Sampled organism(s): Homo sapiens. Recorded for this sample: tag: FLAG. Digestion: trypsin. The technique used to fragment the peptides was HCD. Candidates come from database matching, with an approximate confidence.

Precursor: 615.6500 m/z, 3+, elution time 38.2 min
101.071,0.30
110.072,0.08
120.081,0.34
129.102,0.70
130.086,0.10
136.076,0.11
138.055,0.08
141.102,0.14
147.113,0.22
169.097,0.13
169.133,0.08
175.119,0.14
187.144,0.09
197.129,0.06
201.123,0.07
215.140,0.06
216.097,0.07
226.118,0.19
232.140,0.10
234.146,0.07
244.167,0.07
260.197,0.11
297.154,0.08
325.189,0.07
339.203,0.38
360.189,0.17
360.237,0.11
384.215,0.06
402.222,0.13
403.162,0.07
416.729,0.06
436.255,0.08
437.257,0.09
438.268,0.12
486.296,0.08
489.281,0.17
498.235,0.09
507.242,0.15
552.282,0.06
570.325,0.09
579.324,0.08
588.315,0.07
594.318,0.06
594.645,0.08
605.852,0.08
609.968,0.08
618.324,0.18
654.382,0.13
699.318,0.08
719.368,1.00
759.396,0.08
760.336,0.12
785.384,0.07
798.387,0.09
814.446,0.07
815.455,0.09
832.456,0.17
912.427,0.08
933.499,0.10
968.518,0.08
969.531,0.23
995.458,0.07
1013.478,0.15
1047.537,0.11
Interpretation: KFFEM[Oxidation]VNTITEEKGR (confident, 99%)
Modified residues: oxidation on M5 | Elemental formula: C81H129N21O26S | Calculated monoisotopic mass: 1843.9138 Da | Matched intensity: 45% | Bonds covered: 12 of 14 | Protein match: Mitogen-activated protein kinase kinase kinase 5 (MAP3K5, Q99683) | Residues: 645-659 | Observed mass: 1843.928 Da | Residues the ladder does not order: K1-F2, F3-E4
Ions assigned: 120.08 imm(F) | 175.12 y1 | 187.14 internal TI-CO | 197.13 internal TI-H2O | 215.14 internal TI | 216.10 internal NT | 232.14 y2 | 360.19 y6^2 | 360.24 y3 | 416.73 y7^2 | 489.28 y4 | 498.24 b8-H2O^2 | 507.24 b8^2 | 552.28 b4 | 609.97 parent-NH3^3 | 618.32 y5 | 699.32 b5 | 719.37 y6 | 785.38 y13^2 | 798.39 b6 | 814.45 y7-H2O | 832.46 y7 | 912.43 b7 | 933.50 y8 | 995.46 b8-H2O | 1013.48 b8 | 1047.54 y9